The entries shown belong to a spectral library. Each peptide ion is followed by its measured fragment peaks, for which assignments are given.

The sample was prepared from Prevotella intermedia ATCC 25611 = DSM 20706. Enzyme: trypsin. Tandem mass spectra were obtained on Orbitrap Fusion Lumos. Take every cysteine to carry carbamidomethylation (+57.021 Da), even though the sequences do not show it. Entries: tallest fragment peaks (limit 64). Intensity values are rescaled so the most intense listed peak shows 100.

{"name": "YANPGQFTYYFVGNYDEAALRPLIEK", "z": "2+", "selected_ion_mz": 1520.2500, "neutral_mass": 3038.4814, "data": [
  {"mz": 136.08, "int": 11, "assignment": "imm(Y)"},
  {"mz": 148.92, "int": 15},
  {"mz": 172.11, "int": 8},
  {"mz": 207.11, "int": 7, "assignment": "a2"},
  {"mz": 235.11, "int": 10, "assignment": "b2"},
  {"mz": 255.15, "int": 5},
  {"mz": 269.13, "int": 5, "assignment": "NPG internal"},
  {"mz": 283.14, "int": 51, "assignment": "ANP internal"},
  {"mz": 349.15, "int": 20, "assignment": "b3"},
  {"mz": 380.16, "int": 5},
  {"mz": 397.18, "int": 9, "assignment": "NPGQ internal"},
  {"mz": 402.21, "int": 13},
  {"mz": 430.21, "int": 22, "assignment": "PGQF internal"},
  {"mz": 446.20, "int": 6, "assignment": "b4"},
  {"mz": 496.22, "int": 9},
  {"mz": 503.23, "int": 7, "assignment": "b5"},
  {"mz": 513.25, "int": 19},
  {"mz": 520.25, "int": 5},
  {"mz": 527.22, "int": 5},
  {"mz": 531.26, "int": 11, "assignment": "PGQFT internal"},
  {"mz": 575.25, "int": 5, "assignment": "FTYY internal"},
  {"mz": 599.38, "int": 14, "assignment": "y5"},
  {"mz": 614.26, "int": 8, "assignment": "b6-NH3"},
  {"mz": 631.28, "int": 14, "assignment": "b6"},
  {"mz": 659.28, "int": 5},
  {"mz": 676.31, "int": 13},
  {"mz": 677.30, "int": 6},
  {"mz": 694.32, "int": 13, "assignment": "PGQFTY internal"},
  {"mz": 755.48, "int": 9, "assignment": "y6"},
  {"mz": 761.33, "int": 9, "assignment": "b7-NH3"},
  {"mz": 778.35, "int": 13, "assignment": "b7"},
  {"mz": 829.38, "int": 5},
  {"mz": 839.38, "int": 6},
  {"mz": 840.36, "int": 6},
  {"mz": 857.38, "int": 19},
  {"mz": 861.39, "int": 6, "assignment": "b8-H2O"},
  {"mz": 862.38, "int": 7, "assignment": "b8-NH3"},
  {"mz": 868.56, "int": 12, "assignment": "y7"},
  {"mz": 879.40, "int": 9, "assignment": "b8"},
  {"mz": 939.60, "int": 11, "assignment": "y8"},
  {"mz": 976.45, "int": 6},
  {"mz": 1004.45, "int": 8},
  {"mz": 1010.64, "int": 18, "assignment": "y9"},
  {"mz": 1024.46, "int": 5, "assignment": "b9-H2O"},
  {"mz": 1025.44, "int": 9, "assignment": "b9-NH3"},
  {"mz": 1042.46, "int": 6, "assignment": "b9"},
  {"mz": 1103.52, "int": 9},
  {"mz": 1139.68, "int": 32, "assignment": "y10"},
  {"mz": 1254.70, "int": 16, "assignment": "y11"},
  {"mz": 1337.67, "int": 9, "assignment": "y23-NH3++"},
  {"mz": 1346.18, "int": 34, "assignment": "y23++"},
  {"mz": 1403.20, "int": 5, "assignment": "y24++"},
  {"mz": 1417.77, "int": 17, "assignment": "y12"},
  {"mz": 1460.74, "int": 10},
  {"mz": 1512.24, "int": 6},
  {"mz": 1531.81, "int": 13, "assignment": "y13"},
  {"mz": 1559.82, "int": 5},
  {"mz": 1570.82, "int": 6, "assignment": "y14-H2O"},
  {"mz": 1571.82, "int": 7, "assignment": "y14-NH3"},
  {"mz": 1588.83, "int": 100, "assignment": "y14"},
  {"mz": 1590.86, "int": 5},
  {"mz": 1687.90, "int": 50, "assignment": "y15"},
  {"mz": 1834.97, "int": 50, "assignment": "y16"},
  {"mz": 1998.03, "int": 35, "assignment": "y17"}
]}
Est. probability: 0.99

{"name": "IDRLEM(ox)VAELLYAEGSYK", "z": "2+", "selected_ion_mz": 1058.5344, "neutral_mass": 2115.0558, "data": [
  {"mz": 129.10, "int": 14, "assignment": "y1-H2O"},
  {"mz": 130.09, "int": 7, "assignment": "y1-NH3"},
  {"mz": 136.08, "int": 24, "assignment": "imm(Y)"},
  {"mz": 147.11, "int": 19, "assignment": "y1"},
  {"mz": 212.10, "int": 7},
  {"mz": 288.20, "int": 6},
  {"mz": 295.13, "int": 5},
  {"mz": 310.18, "int": 22, "assignment": "y2"},
  {"mz": 375.17, "int": 10},
  {"mz": 397.21, "int": 11, "assignment": "y3"},
  {"mz": 436.22, "int": 8, "assignment": "y4-H2O"},
  {"mz": 446.20, "int": 5},
  {"mz": 454.23, "int": 40, "assignment": "y4"},
  {"mz": 505.27, "int": 5},
  {"mz": 537.27, "int": 12, "assignment": "b9++"},
  {"mz": 561.81, "int": 5},
  {"mz": 565.26, "int": 7, "assignment": "y5-H2O"},
  {"mz": 583.27, "int": 19, "assignment": "y5"},
  {"mz": 593.81, "int": 13, "assignment": "b10++"},
  {"mz": 627.35, "int": 12, "assignment": "b5"},
  {"mz": 654.31, "int": 20, "assignment": "y6"},
  {"mz": 755.44, "int": 11},
  {"mz": 817.37, "int": 24, "assignment": "y7"},
  {"mz": 873.45, "int": 5, "assignment": "b7"},
  {"mz": 880.49, "int": 6, "assignment": "b8-CH4SO"},
  {"mz": 912.48, "int": 7},
  {"mz": 930.46, "int": 9, "assignment": "y8"},
  {"mz": 944.48, "int": 12, "assignment": "b8"},
  {"mz": 1009.53, "int": 19, "assignment": "b9-CH4SO"},
  {"mz": 1012.54, "int": 6},
  {"mz": 1013.54, "int": 9},
  {"mz": 1014.55, "int": 12},
  {"mz": 1017.53, "int": 8},
  {"mz": 1026.54, "int": 100, "assignment": "parent-CH4SO++"},
  {"mz": 1043.54, "int": 9, "assignment": "y9"},
  {"mz": 1049.53, "int": 6, "assignment": "parent-H2O++"},
  {"mz": 1073.53, "int": 18, "assignment": "b9"},
  {"mz": 1122.61, "int": 11, "assignment": "b10-CH4SO"},
  {"mz": 1158.61, "int": 4, "assignment": "a10"},
  {"mz": 1172.59, "int": 7, "assignment": "y10"},
  {"mz": 1186.61, "int": 17, "assignment": "b10"},
  {"mz": 1207.70, "int": 6},
  {"mz": 1214.67, "int": 5},
  {"mz": 1235.70, "int": 18, "assignment": "b11-CH4SO"},
  {"mz": 1243.62, "int": 8, "assignment": "y11"},
  {"mz": 1271.70, "int": 7, "assignment": "a11"},
  {"mz": 1299.70, "int": 22, "assignment": "b11"},
  {"mz": 1370.77, "int": 11},
  {"mz": 1378.67, "int": 5},
  {"mz": 1398.76, "int": 12, "assignment": "b12-CH4SO"},
  {"mz": 1441.81, "int": 9},
  {"mz": 1462.76, "int": 11, "assignment": "b12"},
  {"mz": 1469.80, "int": 12, "assignment": "b13-CH4SO"},
  {"mz": 1533.80, "int": 4, "assignment": "b13"},
  {"mz": 1534.80, "int": 5, "assignment": "b13 13C"},
  {"mz": 1570.85, "int": 10},
  {"mz": 1598.84, "int": 17, "assignment": "b14-CH4SO"},
  {"mz": 1655.87, "int": 7, "assignment": "b15-CH4SO"},
  {"mz": 1662.84, "int": 8, "assignment": "b14"},
  {"mz": 1667.90, "int": 5},
  {"mz": 1668.92, "int": 9},
  {"mz": 1714.91, "int": 5},
  {"mz": 1742.90, "int": 9, "assignment": "b16-CH4SO"},
  {"mz": 1806.89, "int": 5, "assignment": "b16"}
]}
Est. probability: 0.99